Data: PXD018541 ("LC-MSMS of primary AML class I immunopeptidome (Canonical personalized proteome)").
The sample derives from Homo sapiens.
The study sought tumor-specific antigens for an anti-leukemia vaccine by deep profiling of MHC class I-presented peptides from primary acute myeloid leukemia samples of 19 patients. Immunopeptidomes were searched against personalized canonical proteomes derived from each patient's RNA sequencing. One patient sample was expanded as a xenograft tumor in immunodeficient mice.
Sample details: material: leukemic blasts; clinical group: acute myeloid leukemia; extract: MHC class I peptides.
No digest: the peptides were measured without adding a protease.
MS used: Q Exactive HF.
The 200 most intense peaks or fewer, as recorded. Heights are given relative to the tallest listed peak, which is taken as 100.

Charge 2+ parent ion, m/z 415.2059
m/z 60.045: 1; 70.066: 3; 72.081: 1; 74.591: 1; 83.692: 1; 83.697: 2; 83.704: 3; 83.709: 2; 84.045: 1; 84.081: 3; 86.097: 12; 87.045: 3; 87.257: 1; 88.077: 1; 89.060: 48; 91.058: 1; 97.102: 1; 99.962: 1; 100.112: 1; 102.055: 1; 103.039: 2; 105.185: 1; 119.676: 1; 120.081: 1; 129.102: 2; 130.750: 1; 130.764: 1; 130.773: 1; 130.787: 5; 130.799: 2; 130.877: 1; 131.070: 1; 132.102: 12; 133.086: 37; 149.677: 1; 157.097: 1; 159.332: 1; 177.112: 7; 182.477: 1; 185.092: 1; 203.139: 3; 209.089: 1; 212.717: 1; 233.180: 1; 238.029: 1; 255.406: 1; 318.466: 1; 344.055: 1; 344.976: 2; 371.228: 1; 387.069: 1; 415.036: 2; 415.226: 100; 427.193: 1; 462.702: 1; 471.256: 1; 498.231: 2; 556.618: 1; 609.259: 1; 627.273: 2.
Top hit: SPAGGGAEAL [0.99]
PTMs: none; Mass error: -0.6 ppm; Intensity explained: 14%; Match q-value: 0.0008; Protein: Transcription intermediary factor 1-beta (TRIM28, Q13263); Protein positions: 50-59; Protein's organism: Homo sapiens; Order not fixed by the main ion series: S1-P2, A3-G6
Annotation:
* 60.045 = a1
* 70.066 = imm P
* 84.045 = imm E-H2O
* 86.097 = imm L/I
* 102.055 = imm E
* 132.102 = y1
* 157.097 = a2
* 185.092 = b2
* 203.139 = y2
* 427.193 = b6
* 498.231 = b7
* 609.259 = b8-H2O
* 627.273 = b8